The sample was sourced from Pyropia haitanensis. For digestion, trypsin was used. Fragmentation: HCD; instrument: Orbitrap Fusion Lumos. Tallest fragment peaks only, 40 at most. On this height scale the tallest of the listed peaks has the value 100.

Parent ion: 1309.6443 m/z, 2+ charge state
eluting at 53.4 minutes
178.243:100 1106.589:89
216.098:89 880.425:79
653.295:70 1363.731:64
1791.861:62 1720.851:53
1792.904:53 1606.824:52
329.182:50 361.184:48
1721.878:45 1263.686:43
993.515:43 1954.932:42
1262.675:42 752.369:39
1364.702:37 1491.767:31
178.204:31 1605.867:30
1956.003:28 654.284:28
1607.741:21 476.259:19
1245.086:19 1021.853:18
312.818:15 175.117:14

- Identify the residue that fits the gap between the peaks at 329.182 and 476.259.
  Gap 147.077: phenylalanine (F), residue mass 147.068.

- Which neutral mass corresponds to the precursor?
  2617.274 Da, from (m/z − 1.00728) × 2.

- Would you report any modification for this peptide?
  No.

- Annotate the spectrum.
    175.117 y1 +R
  361.184 y3 +GE
  653.295 y5 +YE
  752.369 y6 +V
  880.425 y7 +Q
  993.515 y8 +I
  1106.589 y9 +L
  1262.675 y11 +GV
  1363.731 y12 +T
  1491.767 y13 +Q
  1720.851 y15 +DN
  1791.861 y16 +A
  1954.932 y17 +Y
  216.098 b2 +SQ
  329.182 b3 +I
  476.259 b4 +F
  1607.741 b15-18
  1263.686 y11 isotope

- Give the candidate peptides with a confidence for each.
  SQIFSTYADNQTGVLIQVYEGER [99%]